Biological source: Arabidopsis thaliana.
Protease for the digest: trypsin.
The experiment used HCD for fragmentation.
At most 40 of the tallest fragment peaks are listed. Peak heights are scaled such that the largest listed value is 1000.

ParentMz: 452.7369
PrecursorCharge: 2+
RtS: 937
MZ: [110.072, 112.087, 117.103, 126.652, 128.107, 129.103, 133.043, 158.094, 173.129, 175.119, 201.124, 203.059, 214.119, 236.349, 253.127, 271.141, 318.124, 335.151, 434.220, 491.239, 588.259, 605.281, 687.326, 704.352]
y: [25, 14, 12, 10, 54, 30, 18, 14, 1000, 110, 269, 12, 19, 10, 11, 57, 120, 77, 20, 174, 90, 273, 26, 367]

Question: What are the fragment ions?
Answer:
  175.119 y1
  335.151 y2
  434.220 y3
  491.239 y4
  605.281 y5
  704.352 y6
  201.124 b2
  158.094 y1-NH3
  318.124 y2-NH3
  588.259 y5-NH3
  687.326 y6-NH3
  173.129 a2
  214.119 internal-VN
  271.141 internal-VNG
  112.087 imm. R-NH3
  133.043 imm. C(cam)

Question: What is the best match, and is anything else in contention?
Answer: SIVNGVC[+57.0215]R
Certainty: near certain, 99%

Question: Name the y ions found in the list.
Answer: y1, y2, y3, y4, y5 and y6.

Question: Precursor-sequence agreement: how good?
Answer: The calculated m/z equals 452.7371; accordingly, the error equals -0.4 ppm.